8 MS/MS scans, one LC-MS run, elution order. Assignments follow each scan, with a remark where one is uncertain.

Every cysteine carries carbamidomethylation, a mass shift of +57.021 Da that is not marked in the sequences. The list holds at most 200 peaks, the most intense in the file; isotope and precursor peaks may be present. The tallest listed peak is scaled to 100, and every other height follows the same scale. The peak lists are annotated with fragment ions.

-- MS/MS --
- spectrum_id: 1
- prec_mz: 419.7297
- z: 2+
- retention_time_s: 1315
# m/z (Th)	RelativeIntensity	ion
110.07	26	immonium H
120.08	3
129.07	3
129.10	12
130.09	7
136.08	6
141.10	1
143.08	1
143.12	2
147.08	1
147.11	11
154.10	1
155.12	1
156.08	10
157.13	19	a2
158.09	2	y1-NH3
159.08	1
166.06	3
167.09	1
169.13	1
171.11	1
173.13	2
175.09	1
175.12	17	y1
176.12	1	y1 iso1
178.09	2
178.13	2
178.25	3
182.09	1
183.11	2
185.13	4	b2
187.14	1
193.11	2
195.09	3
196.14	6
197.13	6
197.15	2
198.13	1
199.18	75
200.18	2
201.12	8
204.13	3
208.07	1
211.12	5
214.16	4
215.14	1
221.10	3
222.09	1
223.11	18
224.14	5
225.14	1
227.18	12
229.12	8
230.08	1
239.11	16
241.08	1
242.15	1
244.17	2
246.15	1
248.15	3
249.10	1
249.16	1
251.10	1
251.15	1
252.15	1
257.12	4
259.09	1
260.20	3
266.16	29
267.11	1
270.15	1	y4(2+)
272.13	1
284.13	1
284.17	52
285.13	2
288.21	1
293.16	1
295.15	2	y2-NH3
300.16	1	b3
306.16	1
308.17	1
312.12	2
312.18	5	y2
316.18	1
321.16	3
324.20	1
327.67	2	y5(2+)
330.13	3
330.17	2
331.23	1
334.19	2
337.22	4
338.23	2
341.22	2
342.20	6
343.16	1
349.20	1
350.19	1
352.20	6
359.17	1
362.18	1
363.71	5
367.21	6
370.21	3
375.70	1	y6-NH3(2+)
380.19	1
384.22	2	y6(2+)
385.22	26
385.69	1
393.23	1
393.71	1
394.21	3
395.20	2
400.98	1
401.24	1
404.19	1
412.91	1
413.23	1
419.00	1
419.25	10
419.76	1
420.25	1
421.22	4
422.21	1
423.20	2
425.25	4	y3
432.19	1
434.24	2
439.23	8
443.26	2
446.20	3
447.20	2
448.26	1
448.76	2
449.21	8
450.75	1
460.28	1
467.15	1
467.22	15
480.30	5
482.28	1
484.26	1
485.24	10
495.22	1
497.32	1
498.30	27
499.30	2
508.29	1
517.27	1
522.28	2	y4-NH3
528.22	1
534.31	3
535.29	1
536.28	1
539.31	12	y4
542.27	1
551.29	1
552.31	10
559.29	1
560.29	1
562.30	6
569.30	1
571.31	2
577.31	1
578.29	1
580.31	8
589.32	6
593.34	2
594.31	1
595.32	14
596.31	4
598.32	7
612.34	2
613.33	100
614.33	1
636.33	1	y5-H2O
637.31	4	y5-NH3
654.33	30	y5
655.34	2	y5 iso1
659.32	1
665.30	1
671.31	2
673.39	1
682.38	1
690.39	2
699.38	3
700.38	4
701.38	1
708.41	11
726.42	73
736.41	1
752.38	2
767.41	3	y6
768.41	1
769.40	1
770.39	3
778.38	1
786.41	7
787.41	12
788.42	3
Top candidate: ALDNLHR
Est. probability: 0.90
Modified residues: none | Intensity explained: 14% | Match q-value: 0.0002

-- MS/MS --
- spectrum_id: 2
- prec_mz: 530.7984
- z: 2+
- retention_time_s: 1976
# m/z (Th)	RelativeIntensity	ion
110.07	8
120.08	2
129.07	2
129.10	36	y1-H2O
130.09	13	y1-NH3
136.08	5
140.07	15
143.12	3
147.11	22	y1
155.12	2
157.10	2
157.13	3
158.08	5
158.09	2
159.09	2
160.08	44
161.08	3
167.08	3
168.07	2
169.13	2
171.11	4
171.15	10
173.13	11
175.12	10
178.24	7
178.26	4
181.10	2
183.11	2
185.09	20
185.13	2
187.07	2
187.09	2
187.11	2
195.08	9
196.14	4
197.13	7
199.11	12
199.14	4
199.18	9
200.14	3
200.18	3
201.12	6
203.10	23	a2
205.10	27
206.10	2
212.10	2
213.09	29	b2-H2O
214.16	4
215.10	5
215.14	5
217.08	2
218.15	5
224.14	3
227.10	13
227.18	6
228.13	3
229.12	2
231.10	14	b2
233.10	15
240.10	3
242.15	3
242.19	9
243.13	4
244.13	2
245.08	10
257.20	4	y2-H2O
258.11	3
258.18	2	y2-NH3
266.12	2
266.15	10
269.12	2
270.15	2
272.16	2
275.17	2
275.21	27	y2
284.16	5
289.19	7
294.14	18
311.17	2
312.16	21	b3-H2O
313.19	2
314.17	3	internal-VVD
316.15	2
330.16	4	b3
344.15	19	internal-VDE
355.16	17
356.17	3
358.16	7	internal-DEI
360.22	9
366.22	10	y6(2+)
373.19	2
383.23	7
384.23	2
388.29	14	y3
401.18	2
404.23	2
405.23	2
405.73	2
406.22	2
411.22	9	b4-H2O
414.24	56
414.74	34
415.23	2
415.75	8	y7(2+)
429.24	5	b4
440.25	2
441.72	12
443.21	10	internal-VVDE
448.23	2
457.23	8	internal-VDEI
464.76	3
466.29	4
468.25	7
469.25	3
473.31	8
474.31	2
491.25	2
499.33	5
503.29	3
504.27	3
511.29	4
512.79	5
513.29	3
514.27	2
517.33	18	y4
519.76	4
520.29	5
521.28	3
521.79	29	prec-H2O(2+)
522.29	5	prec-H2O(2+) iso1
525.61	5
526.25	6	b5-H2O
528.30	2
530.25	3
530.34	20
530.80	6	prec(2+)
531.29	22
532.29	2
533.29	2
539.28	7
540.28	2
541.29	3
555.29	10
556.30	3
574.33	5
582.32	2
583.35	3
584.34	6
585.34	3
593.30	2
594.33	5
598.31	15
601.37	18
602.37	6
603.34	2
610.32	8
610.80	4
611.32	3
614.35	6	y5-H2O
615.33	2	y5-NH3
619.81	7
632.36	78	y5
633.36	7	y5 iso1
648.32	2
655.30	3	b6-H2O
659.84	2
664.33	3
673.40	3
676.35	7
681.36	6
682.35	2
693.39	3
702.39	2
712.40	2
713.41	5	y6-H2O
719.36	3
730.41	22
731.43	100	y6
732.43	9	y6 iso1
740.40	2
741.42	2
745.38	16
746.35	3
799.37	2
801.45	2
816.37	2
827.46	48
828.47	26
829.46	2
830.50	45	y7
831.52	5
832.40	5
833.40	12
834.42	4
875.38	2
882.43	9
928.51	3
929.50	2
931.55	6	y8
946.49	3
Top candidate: ETVVDEIKK
Est. probability: 0.99
Modified residues: none | Intensity explained: 38% | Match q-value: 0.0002

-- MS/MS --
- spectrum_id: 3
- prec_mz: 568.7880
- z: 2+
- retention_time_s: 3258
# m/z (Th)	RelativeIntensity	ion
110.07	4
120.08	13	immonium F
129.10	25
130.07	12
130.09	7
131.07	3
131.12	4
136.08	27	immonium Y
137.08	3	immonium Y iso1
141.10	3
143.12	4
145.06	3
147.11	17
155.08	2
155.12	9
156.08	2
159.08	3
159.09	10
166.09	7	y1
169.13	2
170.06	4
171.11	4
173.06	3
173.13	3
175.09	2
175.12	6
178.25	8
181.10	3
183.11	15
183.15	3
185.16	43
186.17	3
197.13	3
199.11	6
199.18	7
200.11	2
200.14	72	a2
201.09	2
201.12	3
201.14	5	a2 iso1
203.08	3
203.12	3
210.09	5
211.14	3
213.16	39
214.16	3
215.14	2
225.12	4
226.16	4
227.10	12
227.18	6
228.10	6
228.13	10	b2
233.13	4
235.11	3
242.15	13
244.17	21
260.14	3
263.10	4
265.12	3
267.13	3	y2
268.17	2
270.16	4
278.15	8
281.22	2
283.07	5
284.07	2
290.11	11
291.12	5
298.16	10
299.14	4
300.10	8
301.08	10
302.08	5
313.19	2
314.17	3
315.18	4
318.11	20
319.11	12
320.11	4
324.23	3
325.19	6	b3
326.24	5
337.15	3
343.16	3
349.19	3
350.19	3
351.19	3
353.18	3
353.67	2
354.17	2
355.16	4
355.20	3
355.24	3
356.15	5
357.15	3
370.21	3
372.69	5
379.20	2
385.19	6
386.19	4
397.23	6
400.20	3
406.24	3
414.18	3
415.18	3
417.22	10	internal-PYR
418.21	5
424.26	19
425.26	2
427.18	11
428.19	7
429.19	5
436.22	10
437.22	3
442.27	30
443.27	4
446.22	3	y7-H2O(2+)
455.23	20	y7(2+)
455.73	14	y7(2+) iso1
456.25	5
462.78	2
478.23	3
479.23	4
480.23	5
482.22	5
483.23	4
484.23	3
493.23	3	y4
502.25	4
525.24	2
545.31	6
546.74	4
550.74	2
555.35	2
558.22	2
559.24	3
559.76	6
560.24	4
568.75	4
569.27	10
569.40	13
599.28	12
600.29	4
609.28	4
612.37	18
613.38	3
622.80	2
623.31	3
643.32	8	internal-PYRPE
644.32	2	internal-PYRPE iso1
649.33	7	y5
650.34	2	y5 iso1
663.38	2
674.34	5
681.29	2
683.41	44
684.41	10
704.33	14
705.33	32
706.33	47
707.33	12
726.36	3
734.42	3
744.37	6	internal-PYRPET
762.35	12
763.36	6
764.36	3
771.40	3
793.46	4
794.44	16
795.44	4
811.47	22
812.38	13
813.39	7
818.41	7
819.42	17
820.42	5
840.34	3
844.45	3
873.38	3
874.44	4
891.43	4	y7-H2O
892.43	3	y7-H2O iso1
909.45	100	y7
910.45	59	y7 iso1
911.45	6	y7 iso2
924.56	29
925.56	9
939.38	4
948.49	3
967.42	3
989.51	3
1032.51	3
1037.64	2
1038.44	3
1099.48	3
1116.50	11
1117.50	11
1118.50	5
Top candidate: NLPYRPETF
Est. probability: 0.90
Modified residues: none | Intensity explained: 25% | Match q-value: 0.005

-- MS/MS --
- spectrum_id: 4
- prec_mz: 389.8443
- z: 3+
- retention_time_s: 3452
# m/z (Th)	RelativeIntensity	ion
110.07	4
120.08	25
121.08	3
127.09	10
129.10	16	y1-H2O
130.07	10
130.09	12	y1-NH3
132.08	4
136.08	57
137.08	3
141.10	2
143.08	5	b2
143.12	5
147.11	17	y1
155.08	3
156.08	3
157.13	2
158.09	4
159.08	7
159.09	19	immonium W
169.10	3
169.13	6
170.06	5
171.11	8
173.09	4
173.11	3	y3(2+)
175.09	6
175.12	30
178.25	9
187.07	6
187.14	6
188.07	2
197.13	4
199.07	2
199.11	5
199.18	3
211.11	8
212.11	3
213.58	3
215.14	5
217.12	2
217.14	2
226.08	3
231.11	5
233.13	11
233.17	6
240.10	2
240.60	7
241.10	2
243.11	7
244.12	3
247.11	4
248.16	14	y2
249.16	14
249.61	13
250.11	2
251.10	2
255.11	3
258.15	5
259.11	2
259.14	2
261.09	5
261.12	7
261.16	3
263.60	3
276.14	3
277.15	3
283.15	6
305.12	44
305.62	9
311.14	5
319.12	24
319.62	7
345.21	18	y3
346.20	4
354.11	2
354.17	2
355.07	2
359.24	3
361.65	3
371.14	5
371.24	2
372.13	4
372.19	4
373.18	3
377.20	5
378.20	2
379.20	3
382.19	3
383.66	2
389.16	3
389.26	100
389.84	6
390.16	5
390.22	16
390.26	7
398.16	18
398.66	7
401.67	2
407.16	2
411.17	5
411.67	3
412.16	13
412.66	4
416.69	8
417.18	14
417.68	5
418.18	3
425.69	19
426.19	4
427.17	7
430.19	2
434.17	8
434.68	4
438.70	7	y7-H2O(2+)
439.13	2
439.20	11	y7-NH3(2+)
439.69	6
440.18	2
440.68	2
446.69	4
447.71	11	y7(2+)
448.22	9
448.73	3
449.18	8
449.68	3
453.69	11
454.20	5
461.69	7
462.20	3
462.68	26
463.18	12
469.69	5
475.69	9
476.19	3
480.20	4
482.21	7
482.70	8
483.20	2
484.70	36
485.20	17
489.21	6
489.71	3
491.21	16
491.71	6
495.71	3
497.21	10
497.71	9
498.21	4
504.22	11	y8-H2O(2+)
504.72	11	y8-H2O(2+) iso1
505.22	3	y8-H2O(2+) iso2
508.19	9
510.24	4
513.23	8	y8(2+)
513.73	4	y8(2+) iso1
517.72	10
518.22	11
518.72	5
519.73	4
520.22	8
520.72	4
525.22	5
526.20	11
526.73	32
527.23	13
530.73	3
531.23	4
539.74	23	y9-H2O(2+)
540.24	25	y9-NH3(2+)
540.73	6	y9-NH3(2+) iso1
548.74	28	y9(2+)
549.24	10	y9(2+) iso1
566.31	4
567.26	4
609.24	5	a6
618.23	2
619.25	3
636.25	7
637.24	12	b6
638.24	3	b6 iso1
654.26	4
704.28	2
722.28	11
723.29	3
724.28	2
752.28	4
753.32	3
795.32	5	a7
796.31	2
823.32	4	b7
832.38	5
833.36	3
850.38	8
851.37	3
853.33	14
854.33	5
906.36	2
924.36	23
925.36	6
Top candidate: AAMPVEWPTK plus a calcium ion in place of two protons (+37.947 Da), site not determined
Est. probability: 0.90

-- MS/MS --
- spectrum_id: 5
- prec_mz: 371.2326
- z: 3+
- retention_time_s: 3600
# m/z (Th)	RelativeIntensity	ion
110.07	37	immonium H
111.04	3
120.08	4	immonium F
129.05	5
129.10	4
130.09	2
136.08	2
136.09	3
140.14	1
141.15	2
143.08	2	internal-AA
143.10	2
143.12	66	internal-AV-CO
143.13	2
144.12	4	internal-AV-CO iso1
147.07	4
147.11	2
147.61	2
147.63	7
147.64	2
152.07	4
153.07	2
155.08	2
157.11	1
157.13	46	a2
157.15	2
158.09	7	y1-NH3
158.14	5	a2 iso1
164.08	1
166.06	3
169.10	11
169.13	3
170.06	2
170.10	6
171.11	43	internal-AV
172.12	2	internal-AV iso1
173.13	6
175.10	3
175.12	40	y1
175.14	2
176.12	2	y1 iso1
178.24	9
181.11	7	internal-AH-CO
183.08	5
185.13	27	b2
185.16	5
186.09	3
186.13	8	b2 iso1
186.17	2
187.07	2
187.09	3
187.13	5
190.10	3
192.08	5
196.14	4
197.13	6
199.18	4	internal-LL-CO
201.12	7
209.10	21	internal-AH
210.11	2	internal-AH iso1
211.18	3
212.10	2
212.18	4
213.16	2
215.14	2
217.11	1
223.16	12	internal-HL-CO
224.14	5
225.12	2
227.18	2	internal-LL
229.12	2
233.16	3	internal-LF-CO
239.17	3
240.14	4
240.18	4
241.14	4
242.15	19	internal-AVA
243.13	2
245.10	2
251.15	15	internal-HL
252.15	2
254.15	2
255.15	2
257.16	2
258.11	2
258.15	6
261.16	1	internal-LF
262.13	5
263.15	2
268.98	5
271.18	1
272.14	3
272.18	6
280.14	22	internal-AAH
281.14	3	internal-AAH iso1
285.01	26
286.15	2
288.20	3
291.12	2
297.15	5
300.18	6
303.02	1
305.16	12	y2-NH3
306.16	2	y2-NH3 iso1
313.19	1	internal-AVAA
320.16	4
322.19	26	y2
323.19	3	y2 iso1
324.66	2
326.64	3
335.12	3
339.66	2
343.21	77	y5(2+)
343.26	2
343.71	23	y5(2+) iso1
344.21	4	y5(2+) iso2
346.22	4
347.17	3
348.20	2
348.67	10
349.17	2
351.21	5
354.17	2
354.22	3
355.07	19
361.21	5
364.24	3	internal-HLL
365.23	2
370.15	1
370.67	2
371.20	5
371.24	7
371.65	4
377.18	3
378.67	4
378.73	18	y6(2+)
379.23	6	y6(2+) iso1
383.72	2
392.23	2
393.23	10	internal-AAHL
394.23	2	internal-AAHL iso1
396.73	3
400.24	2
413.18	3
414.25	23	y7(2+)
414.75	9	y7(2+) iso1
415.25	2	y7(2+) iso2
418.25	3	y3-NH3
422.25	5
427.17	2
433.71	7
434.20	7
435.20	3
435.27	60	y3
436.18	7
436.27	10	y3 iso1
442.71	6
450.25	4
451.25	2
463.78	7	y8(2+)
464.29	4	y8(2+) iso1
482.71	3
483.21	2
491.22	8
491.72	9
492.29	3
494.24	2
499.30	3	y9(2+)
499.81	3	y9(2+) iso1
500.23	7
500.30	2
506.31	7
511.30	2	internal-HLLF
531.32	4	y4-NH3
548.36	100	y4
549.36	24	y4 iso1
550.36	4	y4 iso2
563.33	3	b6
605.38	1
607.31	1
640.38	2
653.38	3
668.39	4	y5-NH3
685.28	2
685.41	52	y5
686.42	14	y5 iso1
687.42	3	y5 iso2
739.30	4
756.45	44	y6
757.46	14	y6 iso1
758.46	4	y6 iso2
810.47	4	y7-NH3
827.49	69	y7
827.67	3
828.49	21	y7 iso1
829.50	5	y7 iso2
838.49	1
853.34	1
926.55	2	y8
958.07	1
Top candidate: LAVAAHLLFR isolated at M+1
Est. probability: 0.99
Modified residues: none | Intensity explained: 69% | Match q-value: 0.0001 | Taxon: Moorella thermoacetica

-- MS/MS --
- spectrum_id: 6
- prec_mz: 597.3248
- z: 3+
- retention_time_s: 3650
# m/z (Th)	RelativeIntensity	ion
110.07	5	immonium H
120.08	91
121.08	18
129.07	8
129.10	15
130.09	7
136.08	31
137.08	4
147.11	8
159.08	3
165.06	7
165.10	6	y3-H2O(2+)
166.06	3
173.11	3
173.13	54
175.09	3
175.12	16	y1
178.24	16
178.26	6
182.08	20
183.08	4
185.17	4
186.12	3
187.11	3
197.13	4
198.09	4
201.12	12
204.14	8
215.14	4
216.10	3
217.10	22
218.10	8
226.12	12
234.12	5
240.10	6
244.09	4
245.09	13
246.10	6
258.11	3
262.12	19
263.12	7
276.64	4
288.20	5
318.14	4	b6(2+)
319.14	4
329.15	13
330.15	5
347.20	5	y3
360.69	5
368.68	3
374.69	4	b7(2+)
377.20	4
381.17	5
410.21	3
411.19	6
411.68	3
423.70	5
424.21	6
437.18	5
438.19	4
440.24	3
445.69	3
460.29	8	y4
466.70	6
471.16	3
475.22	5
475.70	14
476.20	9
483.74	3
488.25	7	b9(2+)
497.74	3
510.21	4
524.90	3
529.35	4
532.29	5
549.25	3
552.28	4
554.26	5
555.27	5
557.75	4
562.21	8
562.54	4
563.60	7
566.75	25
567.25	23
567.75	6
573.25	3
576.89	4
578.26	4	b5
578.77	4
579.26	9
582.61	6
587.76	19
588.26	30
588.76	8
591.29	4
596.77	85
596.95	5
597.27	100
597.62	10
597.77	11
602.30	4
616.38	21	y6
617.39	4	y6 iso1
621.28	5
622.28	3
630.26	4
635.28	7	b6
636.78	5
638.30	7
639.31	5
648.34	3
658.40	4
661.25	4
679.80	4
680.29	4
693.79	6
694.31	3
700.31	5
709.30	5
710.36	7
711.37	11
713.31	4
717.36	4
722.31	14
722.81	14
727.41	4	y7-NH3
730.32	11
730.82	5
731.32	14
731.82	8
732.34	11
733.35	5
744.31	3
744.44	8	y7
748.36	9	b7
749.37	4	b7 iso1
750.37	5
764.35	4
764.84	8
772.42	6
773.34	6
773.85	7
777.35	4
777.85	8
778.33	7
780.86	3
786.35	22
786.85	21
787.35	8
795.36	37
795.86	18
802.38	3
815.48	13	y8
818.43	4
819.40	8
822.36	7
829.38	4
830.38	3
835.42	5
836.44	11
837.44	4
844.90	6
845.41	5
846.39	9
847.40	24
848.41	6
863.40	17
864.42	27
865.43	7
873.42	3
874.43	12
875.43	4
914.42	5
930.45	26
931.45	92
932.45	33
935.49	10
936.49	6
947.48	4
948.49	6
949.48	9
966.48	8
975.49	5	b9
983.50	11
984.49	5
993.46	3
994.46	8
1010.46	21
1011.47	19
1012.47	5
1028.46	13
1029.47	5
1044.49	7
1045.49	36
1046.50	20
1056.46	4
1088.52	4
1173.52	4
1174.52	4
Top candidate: PDDIHGIVQAQGVLTAR
Est. probability: 0.90
Modified residues: none | Intensity explained: 7% | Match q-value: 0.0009

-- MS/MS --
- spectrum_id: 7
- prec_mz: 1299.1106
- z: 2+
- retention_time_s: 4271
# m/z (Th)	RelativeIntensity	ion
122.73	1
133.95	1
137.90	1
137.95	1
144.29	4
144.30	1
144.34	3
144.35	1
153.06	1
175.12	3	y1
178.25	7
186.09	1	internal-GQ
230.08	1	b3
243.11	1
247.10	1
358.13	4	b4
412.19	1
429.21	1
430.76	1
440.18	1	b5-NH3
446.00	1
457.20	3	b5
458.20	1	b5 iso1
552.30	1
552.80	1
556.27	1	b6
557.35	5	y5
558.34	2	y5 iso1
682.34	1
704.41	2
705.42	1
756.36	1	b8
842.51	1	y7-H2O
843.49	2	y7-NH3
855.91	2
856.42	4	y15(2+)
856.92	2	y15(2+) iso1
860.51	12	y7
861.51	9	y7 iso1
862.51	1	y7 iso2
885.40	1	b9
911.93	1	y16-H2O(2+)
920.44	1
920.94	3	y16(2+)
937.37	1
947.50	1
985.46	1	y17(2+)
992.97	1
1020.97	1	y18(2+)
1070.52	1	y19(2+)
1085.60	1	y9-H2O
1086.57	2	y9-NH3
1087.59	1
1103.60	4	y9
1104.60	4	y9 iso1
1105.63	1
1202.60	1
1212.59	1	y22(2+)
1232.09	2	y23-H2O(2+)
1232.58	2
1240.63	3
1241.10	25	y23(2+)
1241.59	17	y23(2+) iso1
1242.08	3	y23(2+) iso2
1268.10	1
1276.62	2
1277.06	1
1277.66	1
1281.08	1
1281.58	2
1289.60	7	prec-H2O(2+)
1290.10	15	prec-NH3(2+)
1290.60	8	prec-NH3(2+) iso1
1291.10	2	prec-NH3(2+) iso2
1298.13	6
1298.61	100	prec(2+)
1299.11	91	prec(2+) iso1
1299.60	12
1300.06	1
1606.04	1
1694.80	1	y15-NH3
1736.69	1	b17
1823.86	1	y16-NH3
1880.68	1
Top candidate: DGGQVVAEESFN[Deamidated]SGDQDFRPALTR isolated at M+1
Est. probability: 0.80
Other candidates: DGGQVVAEESFNSGDQ[Deamidated]DFRPALTR isolated at M+1 (0.10)

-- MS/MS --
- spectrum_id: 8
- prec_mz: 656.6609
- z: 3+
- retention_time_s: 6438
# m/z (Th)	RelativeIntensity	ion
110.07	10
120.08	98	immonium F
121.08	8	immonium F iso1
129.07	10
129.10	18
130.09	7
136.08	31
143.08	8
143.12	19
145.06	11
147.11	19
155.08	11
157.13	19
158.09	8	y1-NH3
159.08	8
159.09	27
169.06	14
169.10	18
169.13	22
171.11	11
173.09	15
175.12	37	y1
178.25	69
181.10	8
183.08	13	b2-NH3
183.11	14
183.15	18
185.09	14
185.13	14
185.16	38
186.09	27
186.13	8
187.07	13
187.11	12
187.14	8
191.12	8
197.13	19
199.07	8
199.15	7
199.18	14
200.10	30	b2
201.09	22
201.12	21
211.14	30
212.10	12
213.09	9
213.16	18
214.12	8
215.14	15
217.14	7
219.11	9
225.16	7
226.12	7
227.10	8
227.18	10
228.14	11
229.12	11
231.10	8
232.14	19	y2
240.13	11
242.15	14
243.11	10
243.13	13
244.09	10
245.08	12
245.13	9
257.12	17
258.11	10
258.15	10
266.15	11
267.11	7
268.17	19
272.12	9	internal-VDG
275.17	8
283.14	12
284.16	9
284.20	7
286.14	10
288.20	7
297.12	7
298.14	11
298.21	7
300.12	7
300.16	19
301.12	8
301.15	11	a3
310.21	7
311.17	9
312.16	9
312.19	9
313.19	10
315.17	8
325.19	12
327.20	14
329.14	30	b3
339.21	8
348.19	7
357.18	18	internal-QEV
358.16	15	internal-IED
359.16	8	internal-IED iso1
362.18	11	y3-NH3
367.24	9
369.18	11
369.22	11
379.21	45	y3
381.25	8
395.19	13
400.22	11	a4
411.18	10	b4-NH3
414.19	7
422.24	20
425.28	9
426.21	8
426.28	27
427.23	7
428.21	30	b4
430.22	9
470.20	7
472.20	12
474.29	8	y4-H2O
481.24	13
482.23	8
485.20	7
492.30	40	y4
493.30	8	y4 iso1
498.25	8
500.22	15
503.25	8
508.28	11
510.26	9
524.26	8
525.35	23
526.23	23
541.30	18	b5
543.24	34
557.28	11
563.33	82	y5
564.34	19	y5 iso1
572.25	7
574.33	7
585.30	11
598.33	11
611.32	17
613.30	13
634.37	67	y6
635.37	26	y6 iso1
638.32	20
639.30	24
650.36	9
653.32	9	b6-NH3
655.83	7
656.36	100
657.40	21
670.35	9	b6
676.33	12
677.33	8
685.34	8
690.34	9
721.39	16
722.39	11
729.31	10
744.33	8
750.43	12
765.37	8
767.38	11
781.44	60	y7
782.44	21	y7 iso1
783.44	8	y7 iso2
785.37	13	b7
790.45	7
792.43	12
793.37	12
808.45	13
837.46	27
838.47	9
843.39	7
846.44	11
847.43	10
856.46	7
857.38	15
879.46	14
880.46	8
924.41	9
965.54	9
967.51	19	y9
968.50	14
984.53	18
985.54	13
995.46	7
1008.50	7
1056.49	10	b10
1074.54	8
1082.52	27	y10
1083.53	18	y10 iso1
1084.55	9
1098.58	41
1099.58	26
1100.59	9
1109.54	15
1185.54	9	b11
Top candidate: AQEVIEDVDGEFAALFGR isolated at M+2
Est. probability: 0.99
Modified residues: none | Intensity explained: 29% | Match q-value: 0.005

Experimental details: Species sampled: Moorella thermoacetica ATCC 39073. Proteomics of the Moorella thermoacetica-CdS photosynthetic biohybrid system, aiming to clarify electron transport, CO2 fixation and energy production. Conditions of this sample: strain: ATCC 39073. The proteins were cleaved with trypsin. Fragmentation by HCD; spectra measured on Orbitrap Fusion Lumos.